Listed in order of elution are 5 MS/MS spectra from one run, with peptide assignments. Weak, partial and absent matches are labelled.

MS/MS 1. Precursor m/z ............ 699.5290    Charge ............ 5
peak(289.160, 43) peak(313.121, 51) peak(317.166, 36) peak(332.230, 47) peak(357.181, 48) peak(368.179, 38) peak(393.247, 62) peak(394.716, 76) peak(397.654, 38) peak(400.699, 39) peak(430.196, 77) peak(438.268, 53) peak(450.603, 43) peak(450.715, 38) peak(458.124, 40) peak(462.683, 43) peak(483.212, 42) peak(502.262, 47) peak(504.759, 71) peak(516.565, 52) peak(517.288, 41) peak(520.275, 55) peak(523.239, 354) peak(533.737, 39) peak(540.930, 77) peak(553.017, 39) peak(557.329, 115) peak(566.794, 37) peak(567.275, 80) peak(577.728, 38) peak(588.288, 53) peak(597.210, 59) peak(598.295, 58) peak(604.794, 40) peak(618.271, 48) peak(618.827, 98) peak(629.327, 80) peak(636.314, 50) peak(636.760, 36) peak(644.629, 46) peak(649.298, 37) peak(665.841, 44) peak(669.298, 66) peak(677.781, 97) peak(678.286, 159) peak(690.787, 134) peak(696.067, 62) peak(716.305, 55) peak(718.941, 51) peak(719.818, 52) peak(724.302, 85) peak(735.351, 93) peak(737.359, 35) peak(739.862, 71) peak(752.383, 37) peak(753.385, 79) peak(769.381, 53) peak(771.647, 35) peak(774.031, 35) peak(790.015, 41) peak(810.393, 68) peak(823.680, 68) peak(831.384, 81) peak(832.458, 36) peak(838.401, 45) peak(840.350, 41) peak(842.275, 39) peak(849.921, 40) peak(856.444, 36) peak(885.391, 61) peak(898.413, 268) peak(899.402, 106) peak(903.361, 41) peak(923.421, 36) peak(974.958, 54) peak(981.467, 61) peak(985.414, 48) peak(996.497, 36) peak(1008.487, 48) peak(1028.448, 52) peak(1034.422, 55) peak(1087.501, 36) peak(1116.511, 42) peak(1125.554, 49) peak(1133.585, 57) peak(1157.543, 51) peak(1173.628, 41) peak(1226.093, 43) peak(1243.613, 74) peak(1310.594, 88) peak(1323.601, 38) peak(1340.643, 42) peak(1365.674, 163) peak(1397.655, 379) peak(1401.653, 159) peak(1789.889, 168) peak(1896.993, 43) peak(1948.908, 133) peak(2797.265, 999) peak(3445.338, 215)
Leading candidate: RPHETGGYM[Oxidation]LEC[Carbamidomethyl]VC[Carbamidomethyl]LGNGKGEWTC[Carbamidomethyl]KPIAEK (90%)
Matched peaks: b8 898.413; y5 557.329; b7 735.351; b12²⁺ 724.302; y10-H2O 1243.613; b12³⁺ 483.212; b29³⁺ 1116.511; b7²⁺ 368.179; y9²⁺ 566.794; y13²⁺ 752.383

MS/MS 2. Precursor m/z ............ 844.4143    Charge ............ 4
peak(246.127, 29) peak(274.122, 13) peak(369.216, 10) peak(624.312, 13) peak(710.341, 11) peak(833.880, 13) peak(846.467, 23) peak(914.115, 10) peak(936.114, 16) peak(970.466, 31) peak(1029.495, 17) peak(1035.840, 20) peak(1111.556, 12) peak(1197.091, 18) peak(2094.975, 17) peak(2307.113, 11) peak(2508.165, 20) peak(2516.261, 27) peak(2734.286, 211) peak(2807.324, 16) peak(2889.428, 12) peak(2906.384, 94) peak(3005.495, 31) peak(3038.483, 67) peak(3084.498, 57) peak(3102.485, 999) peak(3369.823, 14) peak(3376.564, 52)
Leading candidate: C[Carbamidomethyl]LPVTAPENGKIVSSAM[Oxidation]EPDREYHFGQAVR (60%)
Matched peaks: y28-NH3 3084.498; a2 246.127; y21²⁺ 1197.091; y18 2094.975; b2 274.122; b6-H2O 624.312

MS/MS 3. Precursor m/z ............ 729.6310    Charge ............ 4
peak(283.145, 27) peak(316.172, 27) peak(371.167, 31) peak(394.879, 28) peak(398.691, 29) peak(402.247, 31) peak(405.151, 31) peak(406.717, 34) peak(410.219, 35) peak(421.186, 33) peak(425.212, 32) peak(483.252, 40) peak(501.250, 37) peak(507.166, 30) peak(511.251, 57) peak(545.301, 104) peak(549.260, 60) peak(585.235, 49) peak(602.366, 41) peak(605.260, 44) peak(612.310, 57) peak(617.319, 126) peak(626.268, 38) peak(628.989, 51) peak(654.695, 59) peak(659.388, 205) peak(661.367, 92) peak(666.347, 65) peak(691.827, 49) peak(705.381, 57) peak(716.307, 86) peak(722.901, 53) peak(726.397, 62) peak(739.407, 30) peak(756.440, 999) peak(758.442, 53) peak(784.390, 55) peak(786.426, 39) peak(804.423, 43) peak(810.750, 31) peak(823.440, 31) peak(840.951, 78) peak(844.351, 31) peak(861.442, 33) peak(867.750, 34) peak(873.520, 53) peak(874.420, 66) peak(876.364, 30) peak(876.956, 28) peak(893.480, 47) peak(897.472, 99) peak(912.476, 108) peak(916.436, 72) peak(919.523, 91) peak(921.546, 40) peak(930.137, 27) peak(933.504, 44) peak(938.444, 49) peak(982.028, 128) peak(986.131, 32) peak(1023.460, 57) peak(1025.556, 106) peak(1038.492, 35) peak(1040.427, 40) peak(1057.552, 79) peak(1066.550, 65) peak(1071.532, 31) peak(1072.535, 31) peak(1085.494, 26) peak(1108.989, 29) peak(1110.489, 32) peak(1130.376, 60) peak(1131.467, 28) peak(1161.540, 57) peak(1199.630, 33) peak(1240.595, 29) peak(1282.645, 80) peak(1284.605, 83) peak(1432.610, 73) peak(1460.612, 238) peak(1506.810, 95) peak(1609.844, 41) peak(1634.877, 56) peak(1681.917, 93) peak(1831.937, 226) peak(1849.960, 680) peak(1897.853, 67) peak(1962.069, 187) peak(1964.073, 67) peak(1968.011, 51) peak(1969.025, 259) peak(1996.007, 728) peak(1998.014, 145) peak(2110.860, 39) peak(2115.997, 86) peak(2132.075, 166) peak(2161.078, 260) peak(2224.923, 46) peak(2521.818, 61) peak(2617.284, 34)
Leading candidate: KGPLQHHNLLVC[Carbamidomethyl]HVTDFYPGSIQVR (90%)
Matched peaks: y7 756.440; b16 1849.960; b16-H2O 1831.937; y6 659.388; b16³⁺ 617.319; b8 912.476; b9 1025.556; b14³⁺ 545.301; b6 661.367; y11 1282.645; b17³⁺ 666.347; y9 1066.550; y5 602.366; y3 402.247; b18-H2O²⁺ 1071.532; y7-NH3 739.407

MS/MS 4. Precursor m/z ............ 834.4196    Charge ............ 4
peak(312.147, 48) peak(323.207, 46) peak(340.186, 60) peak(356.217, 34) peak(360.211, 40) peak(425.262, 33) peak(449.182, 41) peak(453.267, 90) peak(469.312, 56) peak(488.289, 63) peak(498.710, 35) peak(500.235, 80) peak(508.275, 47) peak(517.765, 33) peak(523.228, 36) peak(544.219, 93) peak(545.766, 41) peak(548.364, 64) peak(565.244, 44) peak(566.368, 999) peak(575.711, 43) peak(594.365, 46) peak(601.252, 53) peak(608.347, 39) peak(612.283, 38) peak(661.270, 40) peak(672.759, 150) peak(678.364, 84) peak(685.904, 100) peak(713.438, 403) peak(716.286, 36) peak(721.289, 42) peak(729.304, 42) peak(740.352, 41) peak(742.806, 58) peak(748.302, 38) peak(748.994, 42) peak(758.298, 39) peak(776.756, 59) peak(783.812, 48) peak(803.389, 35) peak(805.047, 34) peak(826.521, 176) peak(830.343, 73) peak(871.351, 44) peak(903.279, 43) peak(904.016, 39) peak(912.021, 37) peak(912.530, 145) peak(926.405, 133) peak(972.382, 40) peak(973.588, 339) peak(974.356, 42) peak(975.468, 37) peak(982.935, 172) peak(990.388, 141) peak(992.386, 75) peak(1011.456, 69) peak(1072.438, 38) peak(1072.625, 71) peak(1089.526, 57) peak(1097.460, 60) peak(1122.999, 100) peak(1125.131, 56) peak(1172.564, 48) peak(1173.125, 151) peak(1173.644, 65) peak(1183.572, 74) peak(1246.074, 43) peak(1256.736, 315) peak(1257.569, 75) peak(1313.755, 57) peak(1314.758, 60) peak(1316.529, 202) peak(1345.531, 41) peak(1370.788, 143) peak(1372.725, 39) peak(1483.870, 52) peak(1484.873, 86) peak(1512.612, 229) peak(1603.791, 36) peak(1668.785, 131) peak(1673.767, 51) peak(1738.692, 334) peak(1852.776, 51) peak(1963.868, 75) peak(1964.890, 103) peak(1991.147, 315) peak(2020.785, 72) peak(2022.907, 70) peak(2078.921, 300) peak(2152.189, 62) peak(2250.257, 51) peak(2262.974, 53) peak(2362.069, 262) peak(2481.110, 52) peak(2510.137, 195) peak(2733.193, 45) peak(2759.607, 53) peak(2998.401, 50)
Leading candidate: SC[Carbamidomethyl]DKTHTC[Carbamidomethyl]PPC[Carbamidomethyl]PAPELLGGPSVFLFPPKPK (99%)
Matched peaks: y5 566.368; y6 713.438; y8 973.588; b15 1738.692; y19 1991.147; y11 1256.736; b19 2078.921; b22 2362.069; b13 1512.612; y7 826.521; b17²⁺ 982.935; y22²⁺ 1173.125; b11²⁺ 672.759; y13 1370.788; b8 990.388; b16²⁺ 926.405; b17 1964.890; b21-H2O²⁺ 1122.999; y13²⁺ 685.904; b9²⁺ 544.219; y14+i 1484.873; b7 830.343; b18²⁺ 1011.456; internal PEL 340.186; y12+i 1314.758; y12 1313.755; y4 469.312; b21 2262.974; y14 1483.870; internal PAPEL 508.275; internal PPK 323.207; b23-H2O²⁺ 1246.074; b6 729.304; b12²⁺ 721.289; b8-H2O 972.382; y17³⁺ 608.347; b13-NH3²⁺ 748.302; y17²⁺ 912.021; internal ELL 356.217

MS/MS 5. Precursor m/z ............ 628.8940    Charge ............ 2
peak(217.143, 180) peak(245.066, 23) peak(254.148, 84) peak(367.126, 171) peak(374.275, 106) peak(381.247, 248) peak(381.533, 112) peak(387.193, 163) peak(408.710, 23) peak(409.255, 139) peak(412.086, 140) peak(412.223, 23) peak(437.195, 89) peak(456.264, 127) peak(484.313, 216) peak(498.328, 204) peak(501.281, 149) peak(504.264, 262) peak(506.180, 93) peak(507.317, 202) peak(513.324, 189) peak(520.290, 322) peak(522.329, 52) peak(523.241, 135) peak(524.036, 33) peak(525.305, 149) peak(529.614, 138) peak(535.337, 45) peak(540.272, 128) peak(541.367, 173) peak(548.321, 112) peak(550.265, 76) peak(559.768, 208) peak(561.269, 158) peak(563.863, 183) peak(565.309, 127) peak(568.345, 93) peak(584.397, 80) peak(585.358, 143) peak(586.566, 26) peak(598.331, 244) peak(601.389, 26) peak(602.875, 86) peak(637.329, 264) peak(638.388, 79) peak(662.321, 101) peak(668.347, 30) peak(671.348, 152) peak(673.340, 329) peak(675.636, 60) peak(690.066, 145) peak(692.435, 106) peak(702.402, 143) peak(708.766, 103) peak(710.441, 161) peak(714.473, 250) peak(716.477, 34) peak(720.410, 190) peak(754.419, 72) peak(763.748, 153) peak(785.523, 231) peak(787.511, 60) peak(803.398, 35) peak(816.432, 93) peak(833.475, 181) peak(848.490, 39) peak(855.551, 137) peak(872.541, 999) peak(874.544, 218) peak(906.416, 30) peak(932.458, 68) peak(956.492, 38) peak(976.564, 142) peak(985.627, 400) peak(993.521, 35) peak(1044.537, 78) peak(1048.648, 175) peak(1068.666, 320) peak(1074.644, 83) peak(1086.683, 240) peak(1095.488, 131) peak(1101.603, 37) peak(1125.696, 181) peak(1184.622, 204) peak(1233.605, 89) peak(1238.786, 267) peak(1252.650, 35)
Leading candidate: LGTLSALDILIK (99%)
Matched peaks: y8 872.541; y9 985.627; y10-H2O 1068.666; y6 714.473; y10 1086.683; y9-H2O²⁺ 484.313; y11-H2O 1125.696; b6-H2O 525.305; b3-H2O 254.148; b7-H2O 638.388; y5 601.389

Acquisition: Taxonomy: Homo sapiens. The proteins underwent trypsin digestion. MS used: maXis.